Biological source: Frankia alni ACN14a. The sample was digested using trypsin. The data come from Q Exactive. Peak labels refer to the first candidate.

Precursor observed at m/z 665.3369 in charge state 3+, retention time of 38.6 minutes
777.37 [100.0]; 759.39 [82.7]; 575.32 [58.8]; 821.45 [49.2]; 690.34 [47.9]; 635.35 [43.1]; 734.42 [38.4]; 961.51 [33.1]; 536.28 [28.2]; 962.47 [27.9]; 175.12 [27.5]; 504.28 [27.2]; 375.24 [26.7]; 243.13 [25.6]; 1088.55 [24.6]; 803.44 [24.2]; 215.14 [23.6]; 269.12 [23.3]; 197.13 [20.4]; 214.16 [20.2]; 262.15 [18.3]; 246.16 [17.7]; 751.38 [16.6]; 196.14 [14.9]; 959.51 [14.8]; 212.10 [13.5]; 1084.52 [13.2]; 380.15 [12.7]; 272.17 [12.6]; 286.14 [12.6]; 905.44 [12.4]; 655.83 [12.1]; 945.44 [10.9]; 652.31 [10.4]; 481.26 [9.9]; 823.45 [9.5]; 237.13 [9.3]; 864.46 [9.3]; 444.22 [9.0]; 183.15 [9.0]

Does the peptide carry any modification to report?
No, none to report.

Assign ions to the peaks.
175.12 -> y1, 262.15 -> y2, 375.24 -> y3, 504.28 -> y4, 575.32 -> y5, 690.34 -> y6, 777.37 -> y7, 905.44 -> y8, 286.14 -> b3, 536.28 -> b5, 635.35 -> b6, 734.42 -> b7, 821.45 -> b8, 444.22 -> y8-H2O^2, 803.44 -> b8-H2O, 212.10 -> PN internal, 215.14 -> EI-CO internal, 237.13 -> HV internal, 243.13 -> EI internal, 269.12 -> PNG internal

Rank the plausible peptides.
GDLIHVVSPNGQSDAEISR
Chance of being right: 99%

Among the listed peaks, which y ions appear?
y1, y2, y3, y4, y5, y6, y7 and y8.

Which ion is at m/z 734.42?
m/z 734.42 corresponds to b7, i.e. the first 7 residues (GDLIHVV), charge 1+.

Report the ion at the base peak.
Ion: y7. m/z: 777.37. Corresponds to the last 7 residues (SDAEISR), charge 1+.

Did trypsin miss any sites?
It has none.